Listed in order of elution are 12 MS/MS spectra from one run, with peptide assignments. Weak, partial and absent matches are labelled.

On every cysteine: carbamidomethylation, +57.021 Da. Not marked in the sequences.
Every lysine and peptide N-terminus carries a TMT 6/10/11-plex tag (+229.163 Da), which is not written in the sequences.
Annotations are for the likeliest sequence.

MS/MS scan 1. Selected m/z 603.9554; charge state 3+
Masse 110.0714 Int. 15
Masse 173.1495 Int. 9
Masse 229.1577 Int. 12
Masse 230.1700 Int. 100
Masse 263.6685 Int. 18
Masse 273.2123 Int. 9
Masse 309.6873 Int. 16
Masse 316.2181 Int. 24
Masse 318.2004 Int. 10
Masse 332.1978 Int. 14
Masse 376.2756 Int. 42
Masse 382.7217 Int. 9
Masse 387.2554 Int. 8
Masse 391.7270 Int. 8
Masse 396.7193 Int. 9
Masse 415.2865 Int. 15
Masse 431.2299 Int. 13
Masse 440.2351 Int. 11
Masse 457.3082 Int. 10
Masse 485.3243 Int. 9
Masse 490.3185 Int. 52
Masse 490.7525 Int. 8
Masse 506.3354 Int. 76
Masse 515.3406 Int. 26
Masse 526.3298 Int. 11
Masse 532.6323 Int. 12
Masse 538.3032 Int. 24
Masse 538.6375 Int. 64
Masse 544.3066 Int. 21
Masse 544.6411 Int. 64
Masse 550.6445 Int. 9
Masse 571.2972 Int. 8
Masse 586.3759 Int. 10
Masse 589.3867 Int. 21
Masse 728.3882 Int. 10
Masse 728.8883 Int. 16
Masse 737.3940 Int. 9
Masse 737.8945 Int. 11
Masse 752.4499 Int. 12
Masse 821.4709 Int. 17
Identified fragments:
ion	m/z
y1 +K	376.28
y2 +N	490.32
y3 +V	589.39
y4 +Y	752.45
b2 +AR	457.31
b2^2	229.16
y5-H3PO4	821.47
b3-H3PO4	526.33
b3-H3PO4^2	263.67
b4-H3PO4^2	332.20
b5-H3PO4^2	396.72
a1	273.21
immonium H	110.07
tag ion	230.17
Putative peptide: ARS(ph)HES(ph)YVNK isolated at M+1
Certainty: 65%
Also possible: none found

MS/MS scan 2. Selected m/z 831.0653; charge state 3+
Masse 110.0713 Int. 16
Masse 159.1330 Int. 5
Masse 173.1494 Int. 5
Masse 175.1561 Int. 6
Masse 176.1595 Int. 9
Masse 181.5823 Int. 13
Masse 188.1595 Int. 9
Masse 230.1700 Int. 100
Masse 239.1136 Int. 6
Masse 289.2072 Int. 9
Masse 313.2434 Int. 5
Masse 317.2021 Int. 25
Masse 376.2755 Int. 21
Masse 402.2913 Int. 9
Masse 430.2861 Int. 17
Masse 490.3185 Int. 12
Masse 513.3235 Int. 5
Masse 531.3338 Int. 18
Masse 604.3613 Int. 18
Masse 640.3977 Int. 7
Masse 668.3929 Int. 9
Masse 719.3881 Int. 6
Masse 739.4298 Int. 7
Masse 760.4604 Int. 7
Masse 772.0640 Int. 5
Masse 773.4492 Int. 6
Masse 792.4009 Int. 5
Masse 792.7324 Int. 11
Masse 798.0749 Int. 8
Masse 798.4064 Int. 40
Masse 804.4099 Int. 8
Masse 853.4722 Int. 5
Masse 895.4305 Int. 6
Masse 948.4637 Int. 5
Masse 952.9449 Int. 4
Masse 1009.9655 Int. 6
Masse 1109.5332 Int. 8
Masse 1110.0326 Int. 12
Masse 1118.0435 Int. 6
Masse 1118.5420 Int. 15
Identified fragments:
ion	m/z
y1 +K	376.28
y2 +N	490.32
y3 +N	604.36
y4 +D	719.39
y6 +NN(deam)	948.46
b1 +S	317.20
b2 +L	430.29
b3 +T	531.33
b4 +H	668.39
b5 +A	739.43
b6 +N	853.47
b3-H2O	513.32
b14-H3PO4^2	895.43
a1	289.21
a2	402.29
a4	640.40
p-H3PO4^3	798.41
internal TH	239.11
immonium H	110.07
tag ion	230.17
Putative peptide: SLTHANSRT(ph)HENN(deam)DNNK
Certainty: 50%
Also possible: SLTHANSRT(ph)HEN(deam)NDNNK (30%); SLTHANS(ph)RTHENNDNNK isolated at M+1 (5%)

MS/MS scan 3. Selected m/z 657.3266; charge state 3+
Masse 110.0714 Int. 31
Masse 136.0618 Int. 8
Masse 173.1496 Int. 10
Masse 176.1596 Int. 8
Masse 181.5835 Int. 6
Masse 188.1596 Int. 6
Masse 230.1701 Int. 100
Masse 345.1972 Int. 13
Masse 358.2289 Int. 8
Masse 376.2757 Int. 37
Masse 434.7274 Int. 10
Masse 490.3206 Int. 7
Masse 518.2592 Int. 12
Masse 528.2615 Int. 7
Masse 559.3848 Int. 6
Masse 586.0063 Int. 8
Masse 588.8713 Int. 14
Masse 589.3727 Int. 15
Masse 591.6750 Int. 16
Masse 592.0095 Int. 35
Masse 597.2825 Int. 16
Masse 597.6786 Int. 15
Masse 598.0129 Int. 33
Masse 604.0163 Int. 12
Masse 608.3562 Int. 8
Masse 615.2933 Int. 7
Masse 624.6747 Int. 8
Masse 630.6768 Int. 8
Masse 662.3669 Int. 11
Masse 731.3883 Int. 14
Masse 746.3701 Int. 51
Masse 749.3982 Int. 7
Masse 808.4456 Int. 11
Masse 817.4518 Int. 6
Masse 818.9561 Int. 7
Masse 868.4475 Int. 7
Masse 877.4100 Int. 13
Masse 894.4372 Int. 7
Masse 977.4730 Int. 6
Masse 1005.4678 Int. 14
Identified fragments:
ion	m/z
y1 +K	376.28
y7^2	588.87
b1 +D	345.20
b4-H3PO4	528.26
tag ion	230.17
y7^2+i	589.37
Putative peptide: DGGS(ph)S(ph)PTSSAKK isolated at M+1
Certainty: 30%
Also possible: DGGSS(ph)PTS(ph)SAKK isolated at M+1 (10%); DGGSS(ph)PTSS(ph)AKK isolated at M+1 (5%); DGGSS(ph)PT(ph)SSAKK isolated at M+1 (5%)
Localization is not certain.

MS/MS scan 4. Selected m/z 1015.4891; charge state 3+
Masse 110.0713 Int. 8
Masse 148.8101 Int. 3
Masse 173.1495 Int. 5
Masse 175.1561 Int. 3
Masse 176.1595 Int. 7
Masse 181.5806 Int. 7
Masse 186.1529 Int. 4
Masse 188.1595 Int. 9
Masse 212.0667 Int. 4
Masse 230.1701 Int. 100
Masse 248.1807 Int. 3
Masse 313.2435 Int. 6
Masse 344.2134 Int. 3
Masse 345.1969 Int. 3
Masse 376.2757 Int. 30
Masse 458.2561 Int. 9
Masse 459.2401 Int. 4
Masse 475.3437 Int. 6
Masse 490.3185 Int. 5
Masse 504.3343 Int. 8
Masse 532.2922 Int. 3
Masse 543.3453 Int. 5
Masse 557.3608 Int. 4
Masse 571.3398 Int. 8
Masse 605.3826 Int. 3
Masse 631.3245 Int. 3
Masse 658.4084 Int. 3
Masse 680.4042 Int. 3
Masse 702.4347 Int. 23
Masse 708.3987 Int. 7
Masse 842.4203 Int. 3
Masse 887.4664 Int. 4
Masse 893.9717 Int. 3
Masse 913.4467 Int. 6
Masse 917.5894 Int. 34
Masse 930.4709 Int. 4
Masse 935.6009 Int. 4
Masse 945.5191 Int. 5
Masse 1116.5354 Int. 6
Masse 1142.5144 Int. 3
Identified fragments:
ion	m/z
y1 +K	376.28
y2 +V	475.34
b1 +N	344.21
b2 +N	458.26
b3 +I	571.34
b4 +H	708.40
a3	543.35
a4	680.40
immonium H	110.07
tag ion	230.17
Putative peptide: NNIHHS(ph)NNINNVNNVNCGDDVK isolated at M+1
Certainty: 50%
Also possible: none found

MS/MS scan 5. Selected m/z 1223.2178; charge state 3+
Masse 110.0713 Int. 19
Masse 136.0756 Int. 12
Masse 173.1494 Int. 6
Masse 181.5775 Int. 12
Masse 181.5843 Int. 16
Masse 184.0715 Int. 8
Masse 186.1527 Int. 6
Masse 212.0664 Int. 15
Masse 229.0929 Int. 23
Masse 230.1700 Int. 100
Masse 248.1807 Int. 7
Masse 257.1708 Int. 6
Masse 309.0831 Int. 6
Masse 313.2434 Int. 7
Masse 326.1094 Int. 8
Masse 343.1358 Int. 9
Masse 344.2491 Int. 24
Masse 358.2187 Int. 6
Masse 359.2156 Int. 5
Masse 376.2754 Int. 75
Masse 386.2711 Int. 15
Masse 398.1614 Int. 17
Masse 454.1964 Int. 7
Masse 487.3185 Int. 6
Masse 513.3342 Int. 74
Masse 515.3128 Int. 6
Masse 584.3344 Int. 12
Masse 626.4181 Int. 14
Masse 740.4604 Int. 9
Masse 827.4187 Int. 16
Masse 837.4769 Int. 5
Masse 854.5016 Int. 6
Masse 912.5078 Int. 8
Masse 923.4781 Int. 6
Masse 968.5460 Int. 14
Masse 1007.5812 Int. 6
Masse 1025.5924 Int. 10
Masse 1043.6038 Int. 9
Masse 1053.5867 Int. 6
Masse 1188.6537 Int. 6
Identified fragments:
ion	m/z
y1 +K	376.28
y2 +H	513.33
y2^2	257.17
y3 +I	626.42
y4 +N	740.46
y5 +N	854.50
y6 +N	968.55
b1 +R	386.27
b2 +E	515.31
y5-NH3	837.48
b3-H3PO4	584.33
a2	487.32
internal NN	229.09
internal NNN	343.14
immonium H	110.07
immonium Y	136.08
tag ion	230.17
Putative peptide: RES(ph)S(ph)SSLLYNNNNN(deam)NNM(ox)NNINNNIHK
Certainty: 10%
Also possible: RES(ph)S(ph)SSLLYN(deam)NNNNNNM(ox)NNINNNIHK (5%); RES(ph)S(ph)SSLLYNNNNNN(deam)NM(ox)NNINNNIHK (5%); RES(ph)S(ph)SSLLYNNNN(deam)NNNM(ox)NNINNNIHK (5%)

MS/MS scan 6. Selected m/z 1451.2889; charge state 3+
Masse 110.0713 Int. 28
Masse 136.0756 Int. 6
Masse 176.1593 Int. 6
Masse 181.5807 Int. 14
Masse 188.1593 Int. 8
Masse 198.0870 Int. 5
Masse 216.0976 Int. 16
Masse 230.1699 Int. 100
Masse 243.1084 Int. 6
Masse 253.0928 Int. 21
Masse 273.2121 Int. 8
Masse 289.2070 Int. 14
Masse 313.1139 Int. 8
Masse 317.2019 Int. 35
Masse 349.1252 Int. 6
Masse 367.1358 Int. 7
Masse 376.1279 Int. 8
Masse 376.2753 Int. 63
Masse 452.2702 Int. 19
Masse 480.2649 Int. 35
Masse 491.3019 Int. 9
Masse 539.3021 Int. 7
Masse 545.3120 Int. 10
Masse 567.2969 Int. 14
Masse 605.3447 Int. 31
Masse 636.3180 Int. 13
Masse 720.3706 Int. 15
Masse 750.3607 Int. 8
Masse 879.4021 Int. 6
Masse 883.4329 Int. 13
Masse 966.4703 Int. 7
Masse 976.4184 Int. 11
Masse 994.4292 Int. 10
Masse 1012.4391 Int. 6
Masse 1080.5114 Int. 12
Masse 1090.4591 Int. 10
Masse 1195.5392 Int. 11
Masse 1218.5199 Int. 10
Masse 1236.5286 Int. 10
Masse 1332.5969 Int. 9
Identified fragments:
ion	m/z
y1 +K	376.28
y2 +D	491.30
y3 +N	605.34
y4 +D	720.37
y5 +Y	883.43
b1 +S	317.20
b2 +Y	480.26
b3 +S	567.30
y6-CH4SO	966.47
y7-CH4SO	1080.51
y8-CH4SO	1195.54
y9-CH4SO	1332.60
b4-H3PO4	636.32
b5-H3PO4	750.36
b6-H3PO4	879.40
b7-H3PO4	994.43
b9-H3PO4	1236.53
a1	289.21
a2	452.27
a3	539.30
internal SQ-H2O	198.09
internal SQ	216.10
internal NQ	243.11
internal HD	253.09
internal HDN	367.14
internal SQC	376.13
immonium H	110.07
immonium Y	136.08
tag ion	230.17
Putative peptide: SYSS(ph)NEDNQISQCSQNSSTNTLSIHDNM(ox)YDNDK isolated at M+1
Certainty: 50%
Also possible: SYSSNEDNQIS(ph)QCSQNSSTNTLSIHDNM(ox)YDNDK isolated at M+1 (5%); SYSSNEDNQISQCSQNSSTNTLS(ph)IHDNM(ox)YDNDK isolated at M+1 (5%); SYSSNEDNQISQCSQNS(ph)STNTLSIHDNM(ox)YDNDK isolated at M+1 (5%)
Localization is not certain.

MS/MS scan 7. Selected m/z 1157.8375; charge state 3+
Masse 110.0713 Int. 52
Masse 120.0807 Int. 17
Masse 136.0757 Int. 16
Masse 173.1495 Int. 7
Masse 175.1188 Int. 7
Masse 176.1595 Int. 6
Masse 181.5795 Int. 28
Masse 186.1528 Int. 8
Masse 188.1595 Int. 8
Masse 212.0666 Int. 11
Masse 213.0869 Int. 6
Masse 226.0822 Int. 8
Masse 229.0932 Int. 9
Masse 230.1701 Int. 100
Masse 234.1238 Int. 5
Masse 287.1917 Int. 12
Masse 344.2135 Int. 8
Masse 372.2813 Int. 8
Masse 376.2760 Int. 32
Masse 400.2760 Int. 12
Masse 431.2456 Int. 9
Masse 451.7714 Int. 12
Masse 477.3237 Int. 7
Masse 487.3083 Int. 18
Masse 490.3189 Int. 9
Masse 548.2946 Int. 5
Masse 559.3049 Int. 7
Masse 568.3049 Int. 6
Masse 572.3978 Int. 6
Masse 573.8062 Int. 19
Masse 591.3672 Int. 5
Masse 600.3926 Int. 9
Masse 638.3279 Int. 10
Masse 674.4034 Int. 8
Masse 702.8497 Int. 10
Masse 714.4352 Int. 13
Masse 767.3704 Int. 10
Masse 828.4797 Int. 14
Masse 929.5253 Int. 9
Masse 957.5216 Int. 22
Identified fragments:
ion	m/z
y1 +K	376.28
y2 +T	477.32
y3 +N	591.37
b1 +G	287.19
b2 +I	400.28
b3 +S	487.31
b4 +L	600.39
b5 +N	714.44
b6 +N	828.48
b7 +E	957.52
y4-CH4SO	674.40
a2	372.28
a4	572.40
a7	929.53
immonium H	110.07
immonium F	120.08
tag ion	230.17
Putative peptide: GISLNNEHFENDT(ph)NDVLNS(ph)DDM(ox)NTK isolated at M+1
Certainty: 85%
Also possible: none found
PTMs: phosphorylation on T13, phosphorylation on S19 and oxidation on M22; Matched intensity: 61%; Backbone bonds with an ion: 10 of 24; Residues whose order the peaks leave open: H8-M22

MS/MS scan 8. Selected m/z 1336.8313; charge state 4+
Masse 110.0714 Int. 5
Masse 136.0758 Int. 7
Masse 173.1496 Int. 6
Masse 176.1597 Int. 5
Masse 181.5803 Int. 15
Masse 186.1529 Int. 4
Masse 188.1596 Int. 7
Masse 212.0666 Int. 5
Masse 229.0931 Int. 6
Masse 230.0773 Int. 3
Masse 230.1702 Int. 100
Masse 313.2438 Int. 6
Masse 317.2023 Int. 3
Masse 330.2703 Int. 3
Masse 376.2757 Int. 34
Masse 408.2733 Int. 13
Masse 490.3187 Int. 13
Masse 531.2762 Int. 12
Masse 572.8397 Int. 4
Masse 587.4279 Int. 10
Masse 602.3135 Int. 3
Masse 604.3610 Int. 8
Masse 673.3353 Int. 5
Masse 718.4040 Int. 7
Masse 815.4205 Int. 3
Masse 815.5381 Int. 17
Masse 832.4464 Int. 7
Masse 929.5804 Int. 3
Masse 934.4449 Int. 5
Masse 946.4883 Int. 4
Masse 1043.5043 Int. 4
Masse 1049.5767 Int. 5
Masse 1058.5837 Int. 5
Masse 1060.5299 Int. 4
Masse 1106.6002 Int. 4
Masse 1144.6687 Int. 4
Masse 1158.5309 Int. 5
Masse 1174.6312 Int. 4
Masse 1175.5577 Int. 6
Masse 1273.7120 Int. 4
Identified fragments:
ion	m/z
y1 +K	376.28
y2 +N	490.32
y3 +N	604.36
y4 +N	718.40
y5 +N	832.45
y6 +N	946.49
y7 +N	1060.53
y8 +D	1175.56
b1 +K	587.43
b3 +LD	815.54
b3^2	408.27
b4 +N	929.58
b6 +TN	1144.67
b6^2	572.84
b7 +E	1273.71
y5-NH3	815.42
y7-NH3	1043.50
y8-NH3	1158.53
internal NN	229.09
internal DN	230.08
immonium Y	136.08
tag ion	230.17
Putative peptide: KLDNTNES(ph)VKSNDNY(ph)T(ph)YES(ph)DVSDTNNTIDNNNNNNK
Certainty: 5%
Also possible: KLDNTNES(ph)VKSNDNY(ph)T(ph)YESDVS(ph)DTNNTIDNNNNNNK (5%); KLDNTNES(ph)VKSNDNYT(ph)Y(ph)ES(ph)DVSDTNNTIDNNNNNNK (5%); KLDNTNES(ph)VKSNDNYT(ph)Y(ph)ESDVS(ph)DTNNTIDNNNNNNK (5%)
Localization is not certain.

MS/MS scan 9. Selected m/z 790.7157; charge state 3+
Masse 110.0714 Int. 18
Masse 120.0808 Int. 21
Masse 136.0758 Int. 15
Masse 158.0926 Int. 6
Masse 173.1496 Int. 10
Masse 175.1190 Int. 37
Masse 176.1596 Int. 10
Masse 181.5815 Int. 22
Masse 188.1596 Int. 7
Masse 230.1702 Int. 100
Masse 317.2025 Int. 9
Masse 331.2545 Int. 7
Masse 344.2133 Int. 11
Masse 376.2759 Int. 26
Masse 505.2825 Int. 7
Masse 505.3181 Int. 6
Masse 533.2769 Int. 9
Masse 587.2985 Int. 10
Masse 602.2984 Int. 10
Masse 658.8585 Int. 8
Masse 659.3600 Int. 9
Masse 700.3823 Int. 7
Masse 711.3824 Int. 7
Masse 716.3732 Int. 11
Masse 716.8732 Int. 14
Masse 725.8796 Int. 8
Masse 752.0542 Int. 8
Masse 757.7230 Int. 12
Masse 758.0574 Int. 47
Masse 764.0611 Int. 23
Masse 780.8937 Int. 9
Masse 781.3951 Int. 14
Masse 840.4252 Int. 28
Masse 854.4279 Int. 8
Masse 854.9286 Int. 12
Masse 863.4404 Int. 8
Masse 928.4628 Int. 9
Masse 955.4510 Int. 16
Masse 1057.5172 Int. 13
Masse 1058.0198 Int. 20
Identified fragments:
ion	m/z
y1 +R	175.12
y5	711.38
y6 +E	840.43
y7 +D	955.45
b1 +S	317.20
b3 +SE	533.28
y1-NH3	158.09
b4-H3PO4	602.30
b8-H3PO4^2	658.86
b9-H3PO4^2	716.37
b10-H3PO4^2	780.89
b11-H3PO4^2	854.43
a3	505.28
p-H3PO4^3	757.72
immonium F	120.08
tag ion	230.17
b8-H3PO4^2+i	659.36
b9-H3PO4^2+i	716.87
p-H3PO4^3+i	758.06
b10-H3PO4^2+i	781.40
b11-H3PO4^2+i	854.93
Putative peptide: SSES(ph)LKEDDEFFLER isolated at M+1
Certainty: 95%
Also possible: none found
PTMs: phosphorylation on S4; Matched intensity: 62%; Backbone bonds with an ion: 6 of 14; Residues whose order the peaks leave open: S2-E3, S4-D8, F11-E14

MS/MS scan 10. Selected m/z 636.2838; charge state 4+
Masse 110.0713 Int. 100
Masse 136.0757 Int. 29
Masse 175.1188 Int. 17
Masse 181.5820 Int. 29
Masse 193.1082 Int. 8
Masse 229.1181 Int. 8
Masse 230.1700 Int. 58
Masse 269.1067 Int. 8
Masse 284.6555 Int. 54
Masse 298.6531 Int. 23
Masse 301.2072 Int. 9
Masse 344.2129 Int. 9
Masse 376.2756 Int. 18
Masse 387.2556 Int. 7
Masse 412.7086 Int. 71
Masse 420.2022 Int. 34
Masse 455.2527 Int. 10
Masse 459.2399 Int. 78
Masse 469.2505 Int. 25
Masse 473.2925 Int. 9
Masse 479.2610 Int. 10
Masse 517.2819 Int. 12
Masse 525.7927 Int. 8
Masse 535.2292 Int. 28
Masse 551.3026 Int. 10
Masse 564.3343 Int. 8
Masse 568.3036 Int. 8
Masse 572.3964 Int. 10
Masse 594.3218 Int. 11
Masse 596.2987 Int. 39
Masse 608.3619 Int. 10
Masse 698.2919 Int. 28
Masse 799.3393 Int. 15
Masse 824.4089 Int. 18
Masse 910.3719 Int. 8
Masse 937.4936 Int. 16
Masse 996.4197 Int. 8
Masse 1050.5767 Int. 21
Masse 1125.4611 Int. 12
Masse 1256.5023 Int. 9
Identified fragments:
ion	m/z
y1 +R	175.12
y3 +NM	420.20
y4 +D	535.23
y5 +Y	698.29
y6 +T	799.34
b1 +N	344.21
b2 +D	459.24
b3 +H	596.30
b3^2	298.65
b5 +ID	824.41
b5^2	412.71
b6 +L	937.49
b6^2	469.25
b7 +L	1050.58
b7^2	525.79
b8^2 +H	594.32
y7-NH3	910.37
y8-H3PO4	996.42
y9-H3PO4	1125.46
y10-H3PO4	1256.50
b7-NH3^2	517.28
a3	568.30
internal ID	229.12
internal HM	269.11
internal HIDL	479.26
immonium H	110.07
immonium Y	136.08
tag ion	230.17
Putative peptide: NDHIDLLHMES(ph)QTYDNMR isolated at M+1
Certainty: 99%
Also possible: none found
PTMs: phosphorylation on S11; Matched intensity: 80%; Backbone bonds with an ion: 12 of 17; Residues whose order the peaks leave open: I4-D5, M9-Q12, N16-M17

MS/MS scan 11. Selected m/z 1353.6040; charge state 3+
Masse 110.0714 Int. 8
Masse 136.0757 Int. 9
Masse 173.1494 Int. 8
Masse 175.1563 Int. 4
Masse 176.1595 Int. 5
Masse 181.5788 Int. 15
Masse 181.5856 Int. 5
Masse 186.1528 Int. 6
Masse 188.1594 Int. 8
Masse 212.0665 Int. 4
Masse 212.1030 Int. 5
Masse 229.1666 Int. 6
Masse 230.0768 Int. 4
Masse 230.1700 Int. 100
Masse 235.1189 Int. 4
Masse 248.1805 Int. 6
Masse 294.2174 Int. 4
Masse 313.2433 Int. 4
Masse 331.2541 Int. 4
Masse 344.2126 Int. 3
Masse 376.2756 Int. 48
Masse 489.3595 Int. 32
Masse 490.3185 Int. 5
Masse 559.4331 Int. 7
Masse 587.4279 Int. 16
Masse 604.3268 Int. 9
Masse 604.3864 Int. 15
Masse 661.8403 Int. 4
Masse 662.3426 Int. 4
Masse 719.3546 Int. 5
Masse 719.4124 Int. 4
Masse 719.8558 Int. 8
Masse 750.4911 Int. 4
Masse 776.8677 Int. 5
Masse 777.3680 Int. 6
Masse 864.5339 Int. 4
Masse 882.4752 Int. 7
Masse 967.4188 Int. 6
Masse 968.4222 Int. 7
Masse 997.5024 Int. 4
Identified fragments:
ion	m/z
y1 +K	376.28
y2 +I	489.36
y3 +D	604.39
y4 +D	719.41
y5 +Y	882.48
y6 +D	997.50
b1 +K	587.43
b1^2	294.22
b2 +Y	750.49
b3 +N	864.53
b6^2 +NND	604.33
b7^2 +D	661.84
b8^2 +D	719.35
b9^2 +D	776.87
a1	559.43
internal ND	230.08
immonium Y	136.08
tag ion	230.17
b7^2+i	662.34
b8^2+i	719.86
b9^2+i	777.37
Putative peptide: KYNNNDDDDNNNISDDS(ph)DLLNNDYDDIK isolated at M+1
Certainty: 40%
Also possible: KYNNNDDDDNNNIS(ph)DDSDLLNNDYDDIK isolated at M+1 (30%); KYNNNDDDDNNNIS(ph)DDSDLLNN(deam)DYDDIK (5%)

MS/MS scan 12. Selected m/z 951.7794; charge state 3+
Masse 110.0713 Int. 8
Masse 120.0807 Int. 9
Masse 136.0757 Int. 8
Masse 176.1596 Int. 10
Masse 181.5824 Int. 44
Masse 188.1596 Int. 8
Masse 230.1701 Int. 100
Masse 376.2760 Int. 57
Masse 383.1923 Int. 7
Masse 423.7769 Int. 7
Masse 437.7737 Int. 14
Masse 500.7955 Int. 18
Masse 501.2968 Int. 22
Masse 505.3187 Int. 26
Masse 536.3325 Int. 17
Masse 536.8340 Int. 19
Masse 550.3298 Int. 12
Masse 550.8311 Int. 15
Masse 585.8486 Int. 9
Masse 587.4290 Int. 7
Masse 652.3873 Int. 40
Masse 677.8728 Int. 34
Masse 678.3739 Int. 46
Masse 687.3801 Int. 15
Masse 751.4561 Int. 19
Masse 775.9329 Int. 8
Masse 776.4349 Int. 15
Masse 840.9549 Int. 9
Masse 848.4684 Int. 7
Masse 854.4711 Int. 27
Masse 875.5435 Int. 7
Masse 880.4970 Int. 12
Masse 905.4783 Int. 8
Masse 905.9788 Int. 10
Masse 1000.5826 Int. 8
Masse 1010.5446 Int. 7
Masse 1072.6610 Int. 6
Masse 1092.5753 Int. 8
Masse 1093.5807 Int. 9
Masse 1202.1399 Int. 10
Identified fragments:
ion	m/z
y1 +K	376.28
y2 +E	505.32
y3 +F	652.39
y4 +V	751.46
y5 +E	880.50
b1 +K	587.43
b4^2 +SAE	437.77
y7-H3PO4	1092.58
b6-H3PO4	1000.58
b6-H3PO4^2	500.80
b7-H3PO4^2	550.33
b8-H3PO4^2	585.85
immonium F	120.08
tag ion	230.17
b6-H3PO4^2+i	501.30
b7-H3PO4^2+i	550.83
y7-H3PO4+i	1093.58
Putative peptide: KSAEGS(ph)VAS(ph)DIT(ph)EEVFEK
Certainty: 95%
Also possible: none found
PTMs: phosphorylation on S6, phosphorylation on S9 and phosphorylation on T12; Matched intensity: 53%; Backbone bonds with an ion: 7 of 17; Residues whose order the peaks leave open: S2-E4, G5-E13

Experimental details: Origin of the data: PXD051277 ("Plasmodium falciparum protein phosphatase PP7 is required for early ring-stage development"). Taxonomy: Plasmodium falciparum 3D7. Sample details: strain: 3D7 DiCre PP7-HA:loxP; material: schizonts (saponin-lysed parasite pellet); medium: RPMI 1640 with Albumax II in human erythrocytes; extract: SMOAC phosphopeptide enrichment, basic reversed-phase fractionation; tmt channels: vehicle (DMSO) vs rapamycin-induced PP7 disruption, 5 each; fraction: fraction 4. Proteins were subjected to digestion with trypsin. Data were collected with HCD fragmentation on Orbitrap Eclipse.